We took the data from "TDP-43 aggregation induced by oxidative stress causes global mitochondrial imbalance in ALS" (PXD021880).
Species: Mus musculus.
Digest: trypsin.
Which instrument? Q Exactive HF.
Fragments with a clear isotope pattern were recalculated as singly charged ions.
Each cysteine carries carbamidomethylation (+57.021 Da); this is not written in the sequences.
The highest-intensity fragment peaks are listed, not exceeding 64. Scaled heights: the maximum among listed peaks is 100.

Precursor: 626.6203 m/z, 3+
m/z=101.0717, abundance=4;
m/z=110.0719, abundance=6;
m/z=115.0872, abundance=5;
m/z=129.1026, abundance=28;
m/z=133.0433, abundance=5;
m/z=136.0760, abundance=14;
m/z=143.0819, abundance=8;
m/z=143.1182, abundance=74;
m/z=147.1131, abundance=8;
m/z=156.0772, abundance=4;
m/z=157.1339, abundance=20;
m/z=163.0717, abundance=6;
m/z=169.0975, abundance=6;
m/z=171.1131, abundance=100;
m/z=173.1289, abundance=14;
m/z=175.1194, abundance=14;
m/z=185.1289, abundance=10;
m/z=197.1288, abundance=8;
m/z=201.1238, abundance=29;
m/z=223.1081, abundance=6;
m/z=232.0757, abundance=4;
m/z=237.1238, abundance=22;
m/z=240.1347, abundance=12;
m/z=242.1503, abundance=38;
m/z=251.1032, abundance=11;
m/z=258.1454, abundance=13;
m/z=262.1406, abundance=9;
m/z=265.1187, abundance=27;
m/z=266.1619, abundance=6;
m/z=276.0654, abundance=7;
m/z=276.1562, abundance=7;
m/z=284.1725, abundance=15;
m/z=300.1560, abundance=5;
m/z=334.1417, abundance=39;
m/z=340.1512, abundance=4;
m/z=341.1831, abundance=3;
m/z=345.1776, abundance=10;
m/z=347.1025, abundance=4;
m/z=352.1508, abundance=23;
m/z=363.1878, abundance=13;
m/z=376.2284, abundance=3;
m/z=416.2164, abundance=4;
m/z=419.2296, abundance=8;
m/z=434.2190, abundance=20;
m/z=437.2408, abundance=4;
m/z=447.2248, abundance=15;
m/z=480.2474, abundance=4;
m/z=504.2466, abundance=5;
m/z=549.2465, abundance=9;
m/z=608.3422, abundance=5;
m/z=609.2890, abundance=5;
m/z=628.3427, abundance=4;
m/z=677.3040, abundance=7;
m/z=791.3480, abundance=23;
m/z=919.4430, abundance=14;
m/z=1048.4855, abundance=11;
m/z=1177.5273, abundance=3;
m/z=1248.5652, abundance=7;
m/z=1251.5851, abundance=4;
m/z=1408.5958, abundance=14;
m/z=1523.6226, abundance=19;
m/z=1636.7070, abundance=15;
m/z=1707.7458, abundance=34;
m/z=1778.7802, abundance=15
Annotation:
ion	m/z
y1	175.1194
y3	434.2190
y4	549.2465
y5	677.3040
y6	791.3480
y7	919.4430
y8	1048.4855
y9	1177.5273
y10	1248.5652
y11	1408.5958
y12	1523.6226
y13	1636.7070
y14	1707.7458
y15	1778.7802
b2	171.1131
b3	242.1503
a2	143.1182
internal AA-CO	115.0872
internal AA	143.0819
internal AL-CO	157.1339
internal AL	185.1289
internal CA	232.0757
internal EK-H2O	240.1347
internal EK	258.1454
internal DC	276.0654
internal ALD	300.1560
internal DCA	347.1025
Imm-Q	101.0717
Imm-C(cam)	133.0433
Best candidate: VAALDCAEEKNQDVCR (confident, 99%)
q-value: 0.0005
Species: Mus musculus
Stretches of unproven order: V14-C15